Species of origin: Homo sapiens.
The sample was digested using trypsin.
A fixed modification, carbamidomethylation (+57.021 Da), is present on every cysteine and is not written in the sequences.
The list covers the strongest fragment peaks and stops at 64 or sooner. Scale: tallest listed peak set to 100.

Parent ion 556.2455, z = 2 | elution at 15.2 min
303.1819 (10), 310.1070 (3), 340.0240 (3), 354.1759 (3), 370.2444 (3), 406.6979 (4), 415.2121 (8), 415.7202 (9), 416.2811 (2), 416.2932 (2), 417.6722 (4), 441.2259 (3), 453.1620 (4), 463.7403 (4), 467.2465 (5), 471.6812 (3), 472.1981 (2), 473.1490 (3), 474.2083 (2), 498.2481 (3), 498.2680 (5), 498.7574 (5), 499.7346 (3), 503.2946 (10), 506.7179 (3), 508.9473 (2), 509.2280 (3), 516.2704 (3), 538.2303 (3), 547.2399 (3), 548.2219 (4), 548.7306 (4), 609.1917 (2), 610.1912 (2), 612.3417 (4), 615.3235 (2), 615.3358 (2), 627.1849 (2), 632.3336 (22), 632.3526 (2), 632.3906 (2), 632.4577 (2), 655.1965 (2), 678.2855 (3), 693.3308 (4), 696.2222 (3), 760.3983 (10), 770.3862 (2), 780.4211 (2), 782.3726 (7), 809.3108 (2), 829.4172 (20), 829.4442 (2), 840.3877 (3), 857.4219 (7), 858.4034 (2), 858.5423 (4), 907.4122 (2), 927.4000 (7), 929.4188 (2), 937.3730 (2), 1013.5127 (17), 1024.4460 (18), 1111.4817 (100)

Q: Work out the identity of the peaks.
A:
- 303.1819: y3+ +GAR
- 503.2946: y5+ +SI
- 632.3336: y6+ +E
- 760.3983: y7+ +Q
- 927.4000: y8+ +S[+79.9663]
- 1024.4460: y9+ +P
- 609.1917: b5+
- 696.2222: b6+ +S
- 809.3108: b7+ +I
- 937.3730: b9+ +GA
- 829.4172: y8-H3PO4+
- 415.2121: y8-H3PO4++
- 463.7403: y9-H3PO4++
- 547.2399: prec-H2O++
- 1111.4817: prec+

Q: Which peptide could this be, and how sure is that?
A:
1) SPS[+79.9663]QESIGAR [confident, 99%]

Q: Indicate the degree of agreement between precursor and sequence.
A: Against the calculated m/z of 556.2426, the error is +5.2 ppm.